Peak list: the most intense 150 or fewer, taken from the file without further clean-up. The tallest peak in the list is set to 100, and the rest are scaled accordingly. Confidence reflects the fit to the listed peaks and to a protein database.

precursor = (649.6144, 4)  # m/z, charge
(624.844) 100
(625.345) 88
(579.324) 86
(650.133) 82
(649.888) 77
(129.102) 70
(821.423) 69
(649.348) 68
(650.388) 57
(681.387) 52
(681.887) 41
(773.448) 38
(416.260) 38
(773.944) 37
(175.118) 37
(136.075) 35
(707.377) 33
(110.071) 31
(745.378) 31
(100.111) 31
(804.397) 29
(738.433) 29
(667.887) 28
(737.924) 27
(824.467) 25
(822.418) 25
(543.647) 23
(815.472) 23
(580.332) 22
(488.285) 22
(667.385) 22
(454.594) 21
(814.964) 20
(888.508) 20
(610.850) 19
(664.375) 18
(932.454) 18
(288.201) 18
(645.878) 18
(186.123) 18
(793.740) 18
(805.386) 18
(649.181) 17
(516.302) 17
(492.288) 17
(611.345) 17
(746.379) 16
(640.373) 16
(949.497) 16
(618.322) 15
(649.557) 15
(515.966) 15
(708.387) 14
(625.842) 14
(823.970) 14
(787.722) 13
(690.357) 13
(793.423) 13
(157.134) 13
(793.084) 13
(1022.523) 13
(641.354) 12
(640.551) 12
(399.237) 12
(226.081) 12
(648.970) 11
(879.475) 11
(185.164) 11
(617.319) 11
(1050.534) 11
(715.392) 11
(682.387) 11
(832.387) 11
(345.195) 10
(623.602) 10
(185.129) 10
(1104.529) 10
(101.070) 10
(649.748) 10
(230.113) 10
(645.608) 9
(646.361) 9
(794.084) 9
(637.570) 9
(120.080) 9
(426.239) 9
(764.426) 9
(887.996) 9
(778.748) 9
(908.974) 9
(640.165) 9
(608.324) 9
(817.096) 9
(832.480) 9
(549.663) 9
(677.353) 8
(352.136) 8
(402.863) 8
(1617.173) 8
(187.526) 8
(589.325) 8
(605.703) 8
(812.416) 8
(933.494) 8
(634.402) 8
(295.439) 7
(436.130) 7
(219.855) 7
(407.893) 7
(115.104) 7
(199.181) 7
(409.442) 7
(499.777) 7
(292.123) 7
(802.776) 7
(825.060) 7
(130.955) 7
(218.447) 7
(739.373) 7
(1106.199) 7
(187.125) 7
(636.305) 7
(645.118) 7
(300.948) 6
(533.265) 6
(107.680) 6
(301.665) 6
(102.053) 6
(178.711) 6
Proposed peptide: LAKKDGTHFLHILATQNQYQLR, 0.90
Elemental formula: C117H187N35O32 | Precursor mass error: +7.8 ppm | Share of listed intensity explained: 47% | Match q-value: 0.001 | Observed mass: 2594.428 Da
Identified fragments: immonium Q at 101.070 | immonium H at 110.071 | immonium F at 120.080 | immonium Y at 136.075 | a2 at 157.134 | y1 at 175.118 | b2 at 185.129 | b5+++ at 186.123 | int(TQ) at 230.113 | y2 at 288.201 | y3-NH3 at 399.237 | y3 at 416.260 | b8++ at 426.239 | b12+++ at 454.594 | b13+++ at 492.288 | b9++ at 499.777 | b14+++ at 515.966 | b14+++ 13C at 516.302 | y4 at 579.324 | y4 13C at 580.332 | b11++ at 624.844 | b11++ 13C at 625.345 | b11++ 13C2 at 625.842 | b12++ at 681.387 | b12++ 13C at 681.887 | b12++ 13C2 at 682.387 | y5-NH3 at 690.357 | y5 at 707.377 | y5 13C at 708.387 | b13++ at 737.924 | b14++ at 773.448 | b14++ 13C at 773.944 | y6-NH3 at 804.397 | b15-H2O++ at 814.964 | b15-H2O++ 13C at 815.472 | y6 at 821.423 | b15++ at 823.970 | b15++ 13C at 824.467 | b16-NH3++ at 879.475 | b16++ at 887.996 | y7-NH3 at 932.454 | y8 at 1050.534 | y9-NH3 at 1104.529

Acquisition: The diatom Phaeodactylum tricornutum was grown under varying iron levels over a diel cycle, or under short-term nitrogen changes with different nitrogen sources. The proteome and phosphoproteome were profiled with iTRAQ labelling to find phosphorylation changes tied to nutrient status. The sample: organism: Phaeodactylum tricornutum; material: cells. The proteins had been digested by trypsin. The instrument was LTQ Orbitrap Velos.